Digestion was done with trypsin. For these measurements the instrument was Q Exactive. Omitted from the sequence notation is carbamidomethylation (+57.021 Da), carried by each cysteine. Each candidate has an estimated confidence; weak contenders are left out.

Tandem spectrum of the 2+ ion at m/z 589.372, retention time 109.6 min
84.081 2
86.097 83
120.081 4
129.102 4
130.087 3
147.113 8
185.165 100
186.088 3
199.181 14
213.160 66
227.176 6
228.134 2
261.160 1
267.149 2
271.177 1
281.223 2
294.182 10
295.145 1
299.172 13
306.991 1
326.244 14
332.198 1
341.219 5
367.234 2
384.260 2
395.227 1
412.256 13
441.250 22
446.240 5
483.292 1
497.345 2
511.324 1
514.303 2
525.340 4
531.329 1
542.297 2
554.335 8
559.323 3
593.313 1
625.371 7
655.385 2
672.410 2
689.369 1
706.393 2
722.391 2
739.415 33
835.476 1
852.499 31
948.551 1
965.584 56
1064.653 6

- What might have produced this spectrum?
  LVLLNAIFFK
Posterior probability: 99%

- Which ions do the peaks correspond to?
  - immonium K-NH3, 84.08
- immonium L/I, 86.10
- immonium F, 120.08
- y1-H2O, 129.10
- y1-NH3, 130.09
- y1, 147.11
- a2, 185.17
- NA internal, 186.09
- LL-CO internal, 199.18
- b2, 213.16
- LL internal, 227.18
- LN internal, 228.13
- IF internal, 261.16
- FF-CO internal, 267.15
- y2, 294.18
- FF internal, 295.15
- LNA internal, 299.17
- b3, 326.24
- AIF internal, 332.20
- LLN internal, 341.22
- LLNA internal, 412.26
- y3, 441.25
- NAIF internal, 446.24
- y8^2, 483.29
- y4, 554.34
- y5, 625.37
- y6-NH3, 722.39
- y6, 739.42
- y7-NH3, 835.48
- y7, 852.50
- y8-NH3, 948.55
- y8, 965.58
- y9, 1064.65

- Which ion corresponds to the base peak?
  m/z 185.165: a2, the first 2 residues (LV), charge 1+, minus CO.

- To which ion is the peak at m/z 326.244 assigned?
  That peak, m/z 326.244, is b3: the first 3 residues (LVL), charge 1+.

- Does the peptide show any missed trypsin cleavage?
  No site was missed.

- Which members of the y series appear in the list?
  y1, y2, y3, y4, y5, y6, y7, y8 and y9.